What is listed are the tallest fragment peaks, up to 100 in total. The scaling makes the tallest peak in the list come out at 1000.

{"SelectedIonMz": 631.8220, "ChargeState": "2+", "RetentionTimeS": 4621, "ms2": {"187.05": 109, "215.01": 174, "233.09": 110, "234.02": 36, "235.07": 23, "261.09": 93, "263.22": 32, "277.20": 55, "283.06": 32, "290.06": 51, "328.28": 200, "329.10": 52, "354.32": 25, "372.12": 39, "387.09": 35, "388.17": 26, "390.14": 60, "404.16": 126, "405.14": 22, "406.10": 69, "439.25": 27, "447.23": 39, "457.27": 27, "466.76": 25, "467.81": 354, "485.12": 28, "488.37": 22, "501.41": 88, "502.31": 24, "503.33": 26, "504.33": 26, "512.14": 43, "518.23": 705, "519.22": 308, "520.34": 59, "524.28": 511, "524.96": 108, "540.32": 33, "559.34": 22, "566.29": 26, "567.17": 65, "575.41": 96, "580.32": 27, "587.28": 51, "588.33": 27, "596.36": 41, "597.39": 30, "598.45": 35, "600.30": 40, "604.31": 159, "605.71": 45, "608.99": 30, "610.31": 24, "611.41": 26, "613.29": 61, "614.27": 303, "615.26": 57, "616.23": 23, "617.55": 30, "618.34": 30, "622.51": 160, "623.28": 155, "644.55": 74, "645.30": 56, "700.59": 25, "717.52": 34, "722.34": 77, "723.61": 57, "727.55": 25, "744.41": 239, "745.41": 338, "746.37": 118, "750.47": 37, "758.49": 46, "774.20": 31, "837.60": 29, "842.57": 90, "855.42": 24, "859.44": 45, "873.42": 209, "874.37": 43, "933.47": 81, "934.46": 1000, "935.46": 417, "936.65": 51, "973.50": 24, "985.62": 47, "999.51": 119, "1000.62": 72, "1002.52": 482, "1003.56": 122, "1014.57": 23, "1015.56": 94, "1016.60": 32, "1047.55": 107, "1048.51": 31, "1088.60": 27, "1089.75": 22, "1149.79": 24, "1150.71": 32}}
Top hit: IFEELINNDR
How sure: near certain
PTMs: none | Chemical formula: C55H87N15O19 | Calculated mass: 1261.6303 Da | Backbone bonds with an ion: 8 of 9 | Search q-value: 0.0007
Ions assigned:
290.06,y2
404.16,y3
518.23,y4
744.41,y6
873.42,y7
1002.52,y8
575.41,y9++
261.09,b2
390.14,b3
745.41,b6
859.44,b7
973.50,b8
1088.60,b9
613.29,y5-H2O
855.42,y7-H2O
372.12,b3-H2O
233.09,a2
604.31,a5
614.27,b5-H2O or y5-NH3
405.14,y3 13C
746.37,b6 13C
874.37,y7 13C
1003.56,y8 13C
1089.75,b9 13C

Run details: Biological source: Thermaerobacillus caldiproteolyticus. Conditions of this sample: strain: 1A02591; material: culture supernatant (secretome); medium: casein medium (0.3% casein, 0.2% yeast extract, artificial seawater, pH 7.5); time: 12 h growth at 55°C; extract: TCA/acetone precipitated proteins, trypsin digest; genome: JAEILW000000000. The peptides result from digestion with trypsin. Recorded with CID fragmentation (instrument: LTQ Orbitrap Elite). The fragment scans are low resolution (about ±0.5 m/z).